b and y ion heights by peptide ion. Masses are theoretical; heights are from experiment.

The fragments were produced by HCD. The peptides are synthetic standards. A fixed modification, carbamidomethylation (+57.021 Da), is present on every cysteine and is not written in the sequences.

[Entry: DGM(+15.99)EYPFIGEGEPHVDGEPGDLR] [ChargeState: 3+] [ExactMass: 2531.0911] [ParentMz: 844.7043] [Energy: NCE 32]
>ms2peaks
• 173.056(6) = b2
• 175.119(26) = y1
• 202.119(1) = y3^2
• 288.203(100) = y2
• 320.091(40) = b3
• 403.230(1) = y3
• 449.134(35) = b4
• 460.251(4) = y4
• 547.765(7) = y10^2
• 557.304(44) = y5
• 596.291(32) = y11^2
• 612.197(16) = b5
• 686.347(3) = y6
• 689.323(8) = y13^2
• 709.250(1) = b6
• 743.368(27) = y7
• 753.845(8) = y14^2
• 782.355(35) = y15^2
• 788.325(1) = b14^2
• 838.897(30) = y16^2
• 856.318(4) = b7
• 858.395(33) = y8
• 912.432(15) = y17^2
• 957.464(14) = y9
• 960.958(94) = y18^2
• 969.402(3) = b8
• 1042.490(12) = y19^2
• 1065.442(1) = b20^2
• 1094.522(5) = y10
• 1107.011(2) = y20^2
• 1179.497(1) = b22^2
• 1180.529(1) = y21^2
• 1191.575(60) = y11
• 1212.488(1) = b11
• 1320.618(1) = y12
• 1377.639(8) = y13
• 1563.703(12) = y15
• 1676.787(2) = y16

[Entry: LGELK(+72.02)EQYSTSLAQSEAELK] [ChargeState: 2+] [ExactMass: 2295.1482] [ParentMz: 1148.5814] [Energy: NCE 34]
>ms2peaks
• 147.113(19) = y1
• 171.113(38) = b2
• 260.197(34) = y2
• 300.155(100) = b3
• 389.239(9) = y3
• 413.239(16) = b4
• 460.277(26) = y4
• 589.319(12) = y5
• 676.351(34) = y6
• 804.410(16) = y7
• 875.447(27) = y8
• 1033.520(10) = b8
• 1075.563(20) = y10
• 1176.611(10) = y11
• 1263.643(33) = y12
• 1426.706(20) = y13

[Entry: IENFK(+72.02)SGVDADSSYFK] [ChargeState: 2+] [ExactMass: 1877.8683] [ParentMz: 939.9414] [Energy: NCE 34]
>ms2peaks
• 147.113(15) = y1
• 243.134(45) = b2
• 294.181(21) = y2
• 357.177(45) = b3
• 457.245(15) = y3
• 504.245(10) = b4
• 544.277(16) = y4
• 631.309(35) = y5
• 688.322(3) = y12^2
• 704.361(3) = b5
• 746.336(15) = y6
• 791.393(1) = b6
• 817.373(28) = y7
• 866.889(5) = b15^2
• 932.400(38) = y8
• 1031.468(13) = y9
• 1088.490(43) = y10
• 1175.521(100) = y11
• 1375.638(34) = y12
• 1522.706(10) = y13
• 1636.749(6) = y14

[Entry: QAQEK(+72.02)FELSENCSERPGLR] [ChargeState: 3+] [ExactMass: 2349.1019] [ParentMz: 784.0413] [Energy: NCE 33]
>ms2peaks
• 175.119(100) = y1
• 200.103(47) = b2
• 288.203(23) = y2
• 299.693(13) = y5^2
• 328.162(24) = b3
• 442.277(63) = y4
• 457.204(10) = b4
• 598.378(16) = y5
• 974.484(19) = y8
• 1031.960(44) = b17^2
• 1304.601(25) = y11

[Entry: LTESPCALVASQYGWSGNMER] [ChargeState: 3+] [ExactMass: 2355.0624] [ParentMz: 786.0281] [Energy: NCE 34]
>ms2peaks
• 175.119(22) = y1
• 215.139(11) = b2
• 304.162(6) = y2
• 344.182(1) = b3
• 431.214(6) = b4
• 435.202(6) = y3
• 440.193(2) = y7^2
• 549.245(4) = y4
• 550.235(1) = y9^2
• 606.266(38) = y5
• 688.297(2) = b6
• 693.298(70) = y6
• 693.299(70) = y12^2
• 759.334(15) = b7
• 872.418(22) = b8
• 879.378(32) = y7
• 936.399(100) = y8
• 971.487(8) = b9
• 1042.524(5) = b10
• 1099.463(52) = y9
• 1129.556(2) = b11
• 1227.521(8) = y10
• 1257.614(2) = b12
• 1314.553(13) = y11
• 1385.590(14) = y12
• 1477.699(2) = b14
• 1484.659(4) = y13

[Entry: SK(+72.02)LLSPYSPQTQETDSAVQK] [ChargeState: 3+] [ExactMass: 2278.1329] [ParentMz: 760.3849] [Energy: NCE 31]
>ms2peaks
• 138.089(1) = y2^2
• 147.113(43) = y1
• 201.123(12) = b3^2
• 275.171(24) = y2
• 288.155(95) = b2
• 301.181(15) = b5^2
• 374.240(30) = y3
• 374.695(2) = y7^2
• 401.239(100) = b3
• 445.277(10) = y4
• 514.324(25) = b4
• 532.309(27) = y5
• 587.311(2) = b10^2
• 601.356(37) = b5
• 637.835(2) = b11^2
• 647.336(25) = y6
• 666.326(91) = y12^2
• 701.864(2) = b12^2
• 709.842(8) = y13^2
• 748.384(46) = y7
• 791.373(2) = y14^2
• 839.900(14) = y15^2
• 861.472(14) = b7
• 874.423(5) = b15^2
• 877.426(49) = y8
• 883.416(1) = y16^2
• 948.504(31) = b8
• 953.457(61) = b17^2
• 996.500(1) = y18^2
• 1005.485(29) = y9
• 1045.556(1) = b9
• 1096.558(1) = y19^2
• 1106.532(55) = y10
• 1173.615(7) = b10
• 1234.591(7) = y11
• 1331.644(41) = y12
• 1418.676(2) = y13
• 1581.739(2) = y14

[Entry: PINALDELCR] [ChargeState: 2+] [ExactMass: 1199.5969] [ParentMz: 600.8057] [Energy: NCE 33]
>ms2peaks
• 175.119(66) = y1
• 211.144(22) = b2
• 325.187(18) = b3
• 335.150(2) = y2
• 396.224(14) = b4
• 577.276(19) = y4
• 692.303(27) = y5
• 805.387(24) = y6
• 866.462(3) = b8
• 876.424(25) = y7
• 990.467(100) = y8
• 1026.492(6) = b9
• 1103.551(21) = y9

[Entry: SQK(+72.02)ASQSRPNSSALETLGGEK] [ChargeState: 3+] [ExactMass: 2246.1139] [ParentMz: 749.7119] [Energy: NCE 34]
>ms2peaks
• 147.113(12) = y1
• 216.098(36) = b2
• 276.155(5) = y2
• 333.177(12) = y3
• 390.198(31) = y4
• 416.214(38) = b3
• 487.251(6) = b4
• 503.282(12) = y5
• 574.283(1) = b5
• 604.330(17) = y6
• 729.881(5) = y14^2
• 733.373(14) = y7
• 773.397(16) = y15^2
• 837.426(11) = y16^2
• 846.457(6) = y8
• 872.927(6) = b16^2
• 880.942(72) = y17^2
• 916.461(100) = y18^2
• 945.475(3) = b8
• 1004.526(4) = y10
• 1016.519(69) = y19^2
• 1091.558(4) = y11
• 1205.601(1) = y12
• 1302.654(11) = y13
• 1330.635(2) = b12

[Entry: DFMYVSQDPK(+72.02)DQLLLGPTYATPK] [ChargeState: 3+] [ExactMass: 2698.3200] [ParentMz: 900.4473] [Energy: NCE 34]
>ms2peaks
• 147.113(12) = y1
• 244.166(34) = y2
• 263.103(71) = b2
• 345.213(20) = y3
• 389.211(9) = y7^2
• 394.143(69) = b3
• 557.206(32) = b4
• 579.314(8) = y5
• 656.275(25) = b5
• 680.361(3) = y6
• 743.307(10) = b6
• 777.414(35) = y7
• 834.436(100) = y8
• 871.365(17) = b7
• 947.520(62) = y9
• 986.392(4) = b8
• 1060.604(29) = y10
• 1173.688(6) = y11
• 1228.588(4) = b21^2
• 1301.746(3) = y12
• 1416.773(5) = y13
• 1526.647(4) = b12

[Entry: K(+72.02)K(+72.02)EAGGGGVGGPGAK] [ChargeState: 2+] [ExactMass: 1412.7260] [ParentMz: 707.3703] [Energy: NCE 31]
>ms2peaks
• 147.113(7) = y1
• 218.150(57) = y2
• 275.171(2) = y3
• 372.224(25) = y4
• 401.239(69) = b2
• 407.214(1) = y11^2
• 415.206(1) = b8^2
• 429.246(14) = y5
• 442.733(1) = y12^2
• 464.740(2) = b9^2
• 486.267(32) = y6
• 493.251(2) = b10^2
• 507.254(1) = y13^2
• 521.762(1) = b11^2
• 530.282(47) = b3
• 570.288(1) = b12^2
• 585.336(6) = y7
• 598.799(1) = b13^2
• 601.319(12) = b4
• 607.312(6) = y14^2
• 634.318(1) = b14^2
• 642.357(5) = y8
• 658.341(4) = b5
• 699.378(10) = y9
• 715.362(1) = b6
• 756.400(18) = y10
• 772.384(1) = b7
• 813.421(62) = y11
• 829.405(2) = b8
• 884.458(62) = y12
• 928.473(3) = b9
• 985.495(1) = b10
• 1013.501(100) = y13
• 1042.516(2) = b11
• 1196.591(1) = b13
• 1213.617(16) = y14
• 1267.628(1) = b14

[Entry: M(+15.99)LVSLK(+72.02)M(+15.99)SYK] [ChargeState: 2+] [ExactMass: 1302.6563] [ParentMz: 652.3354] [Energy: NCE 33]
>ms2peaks
• 147.113(16) = y1
• 261.127(68) = b2
• 310.176(6) = y2
• 360.195(65) = b3
• 397.208(12) = y3
• 429.225(4) = y6^2
• 447.227(4) = b4
• 472.742(2) = y7^2
• 522.276(5) = y8^2
• 544.244(18) = y4
• 578.818(1) = y9^2
• 744.360(25) = y5
• 857.444(18) = y6
• 944.476(100) = y7
• 1043.544(62) = y8
• 1156.628(7) = y9

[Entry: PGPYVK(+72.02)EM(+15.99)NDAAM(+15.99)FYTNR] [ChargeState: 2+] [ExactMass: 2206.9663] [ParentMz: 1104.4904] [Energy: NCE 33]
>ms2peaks
• 155.081(32) = b2
• 175.119(26) = y1
• 252.134(16) = b3
• 289.162(21) = y2
• 390.210(31) = y3
• 415.198(100) = b4
• 514.266(56) = b5
• 553.273(26) = y4
• 681.306(12) = b12^2
• 700.341(33) = y5
• 714.382(30) = b6
• 843.425(22) = b7
• 847.377(16) = y6
• 918.414(16) = y7
• 989.451(32) = y8
• 990.460(13) = b8
• 1027.453(6) = y16^2
• 1218.521(10) = y10
• 1219.530(19) = b10
• 1365.556(12) = y11
• 1494.599(20) = y12
• 1694.715(15) = y13
• 1793.783(13) = y14

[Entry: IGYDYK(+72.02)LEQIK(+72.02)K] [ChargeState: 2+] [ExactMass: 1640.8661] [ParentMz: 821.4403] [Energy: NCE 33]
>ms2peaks
• 147.113(33) = y1
• 171.113(18) = b2
• 334.176(8) = b3
• 347.229(100) = y2
• 449.203(29) = b4
• 460.313(34) = y3
• 463.237(5) = b7^2
• 588.372(17) = y4
• 612.266(6) = b5
• 717.414(46) = y5
• 812.383(9) = b6
• 830.498(71) = y6
• 1030.614(55) = y7
• 1182.568(6) = b9
• 1193.678(39) = y8
• 1308.705(32) = y9
• 1528.789(18) = y11

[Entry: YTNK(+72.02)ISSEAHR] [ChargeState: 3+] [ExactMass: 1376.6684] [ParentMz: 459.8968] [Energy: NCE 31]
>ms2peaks
• 156.593(2) = y2^2
• 175.119(86) = y1
• 256.632(2) = y4^2
• 265.118(16) = b2
• 290.142(1) = b4^2
• 300.148(13) = y5^2
• 312.178(22) = y2
• 343.664(19) = y6^2
• 346.684(2) = b5^2
• 379.161(2) = b3
• 383.215(41) = y3
• 400.206(13) = y7^2
• 500.265(15) = y8^2
• 512.258(28) = y4
• 557.286(16) = y9^2
• 579.277(35) = b4
• 599.290(60) = y5
• 607.810(16) = y10^2
• 686.322(100) = y6
• 692.361(3) = b5
• 779.393(1) = b6
• 799.406(40) = y7
• 999.522(6) = y8
• 1066.505(1) = b9